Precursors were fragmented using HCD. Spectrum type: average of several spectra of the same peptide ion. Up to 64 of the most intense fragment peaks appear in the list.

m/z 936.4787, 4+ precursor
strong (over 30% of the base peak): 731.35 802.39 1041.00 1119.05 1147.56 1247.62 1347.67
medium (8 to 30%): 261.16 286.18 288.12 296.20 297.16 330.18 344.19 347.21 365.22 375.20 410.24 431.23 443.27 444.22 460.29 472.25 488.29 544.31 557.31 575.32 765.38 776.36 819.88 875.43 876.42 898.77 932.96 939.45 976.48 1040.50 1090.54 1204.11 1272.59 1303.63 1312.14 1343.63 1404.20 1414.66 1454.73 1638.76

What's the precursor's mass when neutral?
3741.886 Da, the result of (m/z minus 1.00728) times 4.

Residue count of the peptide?
It has 37 residues.

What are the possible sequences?
FLGGLSLFTLAESLGGVESLISHAATMTHAGMAPEAR (0.99)

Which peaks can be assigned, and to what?
472.25  y4
731.35  y7
802.39  y8
939.45  y9
1040.50  y10
1272.59  y12
1343.63  y13
1414.66  y14
776.36  y15++
1638.76  y16
819.88  y16++
876.42  y17++
932.96  y18++
976.48  y19++
1041.00  y20++
1090.54  y21++
1119.05  y22++
1147.56  y23++
765.38  y23+++
1204.11  y24++
1247.62  y25++
1312.14  y26++
1347.67  y27++
898.77  y27+++
1404.20  y28++
1454.73  y29++
261.16  b2
375.20  b4
488.29  b5
575.32  b6
1303.63  y26-NH3++
557.31  b6-H2O
347.21  a4
460.29  a5
286.18  internal-TLA
288.12  internal-AES